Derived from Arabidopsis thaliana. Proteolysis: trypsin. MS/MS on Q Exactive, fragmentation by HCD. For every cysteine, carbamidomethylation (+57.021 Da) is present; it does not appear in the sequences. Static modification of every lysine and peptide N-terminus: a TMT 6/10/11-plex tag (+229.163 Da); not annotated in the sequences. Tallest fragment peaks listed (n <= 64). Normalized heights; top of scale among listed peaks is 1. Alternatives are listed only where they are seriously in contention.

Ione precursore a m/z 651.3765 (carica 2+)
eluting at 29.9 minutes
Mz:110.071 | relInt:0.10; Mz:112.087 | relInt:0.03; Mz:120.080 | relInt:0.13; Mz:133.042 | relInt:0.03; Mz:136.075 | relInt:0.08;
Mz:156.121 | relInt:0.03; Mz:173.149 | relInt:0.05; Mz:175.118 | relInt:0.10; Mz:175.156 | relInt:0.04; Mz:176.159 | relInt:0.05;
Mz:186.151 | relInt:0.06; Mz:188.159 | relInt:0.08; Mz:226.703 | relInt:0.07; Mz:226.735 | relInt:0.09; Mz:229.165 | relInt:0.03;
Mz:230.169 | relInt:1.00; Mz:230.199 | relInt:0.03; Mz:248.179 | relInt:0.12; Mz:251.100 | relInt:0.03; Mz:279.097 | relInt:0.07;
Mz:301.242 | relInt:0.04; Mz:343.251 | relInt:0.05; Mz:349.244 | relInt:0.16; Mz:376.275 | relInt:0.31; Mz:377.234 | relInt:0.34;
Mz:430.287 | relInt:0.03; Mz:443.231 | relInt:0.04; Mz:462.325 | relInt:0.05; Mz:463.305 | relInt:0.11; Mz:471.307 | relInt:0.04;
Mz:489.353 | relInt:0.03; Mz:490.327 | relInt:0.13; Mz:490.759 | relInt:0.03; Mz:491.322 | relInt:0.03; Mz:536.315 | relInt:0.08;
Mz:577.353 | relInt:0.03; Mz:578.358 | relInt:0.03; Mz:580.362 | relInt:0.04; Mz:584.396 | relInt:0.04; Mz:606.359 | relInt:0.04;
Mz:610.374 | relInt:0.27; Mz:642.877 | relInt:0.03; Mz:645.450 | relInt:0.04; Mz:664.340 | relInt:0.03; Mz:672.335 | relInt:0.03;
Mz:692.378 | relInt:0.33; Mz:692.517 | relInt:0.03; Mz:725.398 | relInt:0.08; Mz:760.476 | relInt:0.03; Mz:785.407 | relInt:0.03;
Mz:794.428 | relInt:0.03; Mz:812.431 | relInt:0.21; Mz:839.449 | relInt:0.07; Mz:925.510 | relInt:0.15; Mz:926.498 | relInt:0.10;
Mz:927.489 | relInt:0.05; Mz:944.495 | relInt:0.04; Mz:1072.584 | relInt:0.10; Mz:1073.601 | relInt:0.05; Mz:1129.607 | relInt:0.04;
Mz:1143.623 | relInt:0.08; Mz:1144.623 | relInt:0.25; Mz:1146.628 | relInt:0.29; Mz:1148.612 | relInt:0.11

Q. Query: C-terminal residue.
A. K, lysine.

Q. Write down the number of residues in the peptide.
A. The peptide has 7 residues.

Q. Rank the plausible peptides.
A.
1. FISDFSK	almost certain

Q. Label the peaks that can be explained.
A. 376.275: y1, 463.305: y2, 610.374: y3, 725.398: y4, 812.431: y5, 925.510: y6, 377.234: b1, 490.327: b2, 577.353: b3, 692.378: b4, 839.449: b5, 794.428: y5-H2O, 349.244: a1, 462.325: a2, 120.080: imm F, 230.169: whole tag, 491.322: b2 13C

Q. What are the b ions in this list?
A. b1, b2, b3, b4 and b5.

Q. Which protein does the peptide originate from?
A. Phosphoethanolamine N-methyltransferase 1 (NMT1, Q9FR44), residues 453 to 459; number of other genes with the same peptide: 5.

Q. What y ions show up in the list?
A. y1, y2, y3, y4, y5 and y6.

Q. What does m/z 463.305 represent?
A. Ion y2 is the peak at m/z 463.305: the last 2 residues (SK), charge 1+.